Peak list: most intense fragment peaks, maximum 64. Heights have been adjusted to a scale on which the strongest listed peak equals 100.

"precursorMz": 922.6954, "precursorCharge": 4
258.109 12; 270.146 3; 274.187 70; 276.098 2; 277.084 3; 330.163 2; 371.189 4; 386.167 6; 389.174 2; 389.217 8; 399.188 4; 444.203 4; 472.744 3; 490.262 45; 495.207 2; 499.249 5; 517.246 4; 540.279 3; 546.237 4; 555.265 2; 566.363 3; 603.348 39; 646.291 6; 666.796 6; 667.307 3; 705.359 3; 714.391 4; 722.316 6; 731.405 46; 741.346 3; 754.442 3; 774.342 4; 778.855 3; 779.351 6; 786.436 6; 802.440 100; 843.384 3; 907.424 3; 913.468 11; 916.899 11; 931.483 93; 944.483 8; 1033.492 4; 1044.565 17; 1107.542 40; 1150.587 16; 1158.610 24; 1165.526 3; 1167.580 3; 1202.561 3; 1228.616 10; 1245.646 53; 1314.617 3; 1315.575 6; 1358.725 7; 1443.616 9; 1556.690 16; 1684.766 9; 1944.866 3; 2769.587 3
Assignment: SLEDTKNRYC[Trioxidation]GQLQM[Oxidation]IQEQISNLEAQITDVR
Confidence: 0.85
Also possible: none close
Modifications: trioxidation on C10 and oxidation on M15
Mass error: +0.2 ppm
Intensity explained: 85%
Cleavages seen: 20 of 30
From protein: Keratin, type I cytoskeletal 9 (KRT9, P35527)
Observed mass: 3686.752 Da
Explained peaks: internal QE (258.109) | y(2) (274.187) | b(3) (330.163) | internal IQE (371.189) | internal QEQ (386.167) | y(3) (389.217) | b(8)(2+) (472.744) | y(4) (490.262) | internal IQEQ (499.249) | internal QLQM[Oxidation] (517.246) | b(5) (546.237) | y(5) (603.348) | y(6)-NH3 (714.391) | b(12)(2+) (722.316) | y(6) (731.405) | b(13)(2+) (778.855) | y(7) (802.440) | y(8)-H2O (913.468) | y(8) (931.483) | b(8) (944.483) | y(9) (1044.565) | b(9) (1107.542) | y(10) (1158.610) | b(19)(2+) (1165.526) | y(11)-NH3 (1228.616) | y(11) (1245.646) | b(11) (1315.575) | y(12) (1358.725) | b(12) (1443.616) | b(13) (1556.690) | b(14) (1684.766) | b(16) (1944.866)

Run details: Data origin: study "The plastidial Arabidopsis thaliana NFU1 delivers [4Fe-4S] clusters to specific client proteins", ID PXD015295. organism=Arabidopsis thaliana. Experimental condition: material: seedlings; time: 14 days; extract: anti-GFP co-immunoprecipitate. The enzyme used for digestion was trypsin. Instrument of acquisition: Q Exactive. Where isotope peaks gave a fragment's charge, it was converted to its singly charged m/z.